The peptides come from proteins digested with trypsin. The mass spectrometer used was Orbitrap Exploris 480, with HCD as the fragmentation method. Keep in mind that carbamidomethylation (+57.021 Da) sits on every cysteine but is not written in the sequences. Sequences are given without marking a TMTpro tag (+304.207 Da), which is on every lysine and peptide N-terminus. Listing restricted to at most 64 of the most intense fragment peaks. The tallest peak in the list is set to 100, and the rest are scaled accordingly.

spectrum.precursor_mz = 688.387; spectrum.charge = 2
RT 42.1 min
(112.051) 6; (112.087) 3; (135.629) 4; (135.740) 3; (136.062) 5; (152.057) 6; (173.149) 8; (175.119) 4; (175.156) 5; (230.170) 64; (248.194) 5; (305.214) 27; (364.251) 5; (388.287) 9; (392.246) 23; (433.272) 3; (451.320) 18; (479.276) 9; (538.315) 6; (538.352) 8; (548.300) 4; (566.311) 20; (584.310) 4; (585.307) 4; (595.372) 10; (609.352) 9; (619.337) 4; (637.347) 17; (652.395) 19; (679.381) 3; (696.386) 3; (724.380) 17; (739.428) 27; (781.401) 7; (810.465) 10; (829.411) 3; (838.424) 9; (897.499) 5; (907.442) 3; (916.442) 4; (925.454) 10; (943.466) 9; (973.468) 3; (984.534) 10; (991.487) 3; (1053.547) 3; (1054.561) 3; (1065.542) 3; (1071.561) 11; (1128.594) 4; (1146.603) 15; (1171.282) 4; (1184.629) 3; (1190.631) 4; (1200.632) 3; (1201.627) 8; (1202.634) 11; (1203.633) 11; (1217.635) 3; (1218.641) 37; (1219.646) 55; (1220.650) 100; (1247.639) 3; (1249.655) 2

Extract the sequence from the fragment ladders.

The precursor is at m/z 688.387, its charge is 2+, and its neutral mass is 1374.759 Da.

Series: y; read from: C-terminus; start: water plus a proton (19.018):
y1 451.320: +432.302 = K(+304.21)
y2 538.352: +87.032 = S
y3 595.372: +57.020 = G
y4 652.395: +57.023 = G
y5 739.428: +87.033 = S
y6 810.465: +71.037 = A
y7 897.499: +87.034 = S
y8 984.534: +87.035 = S
What remains between the final y ion and the whole peptide (MH+)? 391.23 = S with the terminal +304.21

From a start of one proton (1.007), the b ions read from the N-terminal end:
b1 392.246: +391.239 = S with the terminal +304.21
b2 479.276: +87.030 = S
b3 566.311: +87.035 = S
b4 637.347: +71.036 = A
b5 724.380: +87.033 = S
b6 781.401: +57.021 = G
b7 838.424: +57.023 = G
b8 925.454: +87.030 = S
Last b ion to MH+ minus water: 432.30 = K(+304.21)

Match: SSSASGGSK, calculated mass 1374.760 Da.

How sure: 0.99
Fragment ions:
whole tag	305.214
a_1	364.251
b_1	392.246
y_1	451.320
b_2	479.276
a_3	538.315
y_2	538.352
b_3-H2O	548.300
b_3	566.311
y_3	595.372
a_4	609.352
b_4-H2O	619.337
b_4	637.347
y_4	652.395
p-H2O 2+	679.381
a_5	696.386
b_5	724.380
y_5	739.428
b_6	781.401
y_6	810.465
b_7	838.424
y_7	897.499
b_8-H2O	907.442
b_8	925.454
y_8	984.534